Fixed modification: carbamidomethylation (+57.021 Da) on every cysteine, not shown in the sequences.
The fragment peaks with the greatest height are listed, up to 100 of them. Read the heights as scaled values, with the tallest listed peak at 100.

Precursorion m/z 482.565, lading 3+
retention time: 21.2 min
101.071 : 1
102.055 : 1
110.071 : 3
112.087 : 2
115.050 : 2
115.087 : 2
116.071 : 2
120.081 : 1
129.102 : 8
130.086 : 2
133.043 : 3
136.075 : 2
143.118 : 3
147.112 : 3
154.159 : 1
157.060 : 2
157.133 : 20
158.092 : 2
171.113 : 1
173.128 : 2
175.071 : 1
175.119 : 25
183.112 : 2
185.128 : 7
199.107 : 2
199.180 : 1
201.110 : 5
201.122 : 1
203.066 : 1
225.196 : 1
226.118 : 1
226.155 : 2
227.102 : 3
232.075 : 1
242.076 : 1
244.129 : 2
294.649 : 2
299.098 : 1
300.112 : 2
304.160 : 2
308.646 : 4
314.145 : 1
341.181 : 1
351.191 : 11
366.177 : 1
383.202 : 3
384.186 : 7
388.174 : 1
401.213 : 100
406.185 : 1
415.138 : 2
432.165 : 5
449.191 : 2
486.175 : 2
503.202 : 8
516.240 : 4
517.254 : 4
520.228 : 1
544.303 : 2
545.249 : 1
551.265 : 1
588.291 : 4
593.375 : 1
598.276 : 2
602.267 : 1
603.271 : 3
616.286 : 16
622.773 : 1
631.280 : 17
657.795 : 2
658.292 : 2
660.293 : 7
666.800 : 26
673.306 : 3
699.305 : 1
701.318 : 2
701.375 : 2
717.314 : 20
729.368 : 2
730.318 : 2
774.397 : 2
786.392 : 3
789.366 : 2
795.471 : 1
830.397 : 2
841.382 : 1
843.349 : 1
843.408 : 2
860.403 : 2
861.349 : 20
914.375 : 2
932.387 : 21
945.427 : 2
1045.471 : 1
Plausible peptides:
1. LACRDIGGSDPER - high, 99%
Modifications: only the fixed ones
Molecular formula: C57H96N20O22S
Cleavages seen: 12 of 12
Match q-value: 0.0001
From protein: Zgc:152830 (zgc:152830, A0A671U9K6)
Location: 178-190
Neutral mass: 1444.673 Da
Order not fixed by the main ion series: none
Fragment annotation:
y1 +R	175.12
y2 +E	304.16
y3 +P	401.21
y3++	201.11
y4 +D	516.24
y5 +S	603.27
y6 +G	660.29
y7 +G	717.31
y8 +I	830.40
y9 +D	945.43
y10++ +R	551.27
y11++ +C	631.28
y12++ +A	666.80
b2 +LA	185.13
b5 +CRD	616.29
b5++	308.65
b6 +I	729.37
b7 +G	786.39
b8 +G	843.41
b10 +SD	1045.47
y1-NH3	158.09
y3-H2O	383.20
y3-NH3	384.19
y7-H2O	699.31
y11-NH3++	622.77
y12-H2O++	657.80
y12-NH3++	658.29
b5-H2O	598.28
a2	157.13
a5	588.29
a6	701.38
internal GG	115.05
internal IG-CO	143.12
internal IG	171.11
internal SD-CO	175.07
internal PE-CO	199.11
internal SD	203.07
internal PE	227.10
internal AC	232.08
internal ACR	388.17
internal CRD	432.17
internal ACRD	503.20
internal CRDI	545.25
Imm-E	102.06
Imm-R-NH3	112.09
Imm-C(cam)	133.04

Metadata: Biological source: Sparus aurata. The peptides result from digestion with trypsin. Spectrometer: Q Exactive.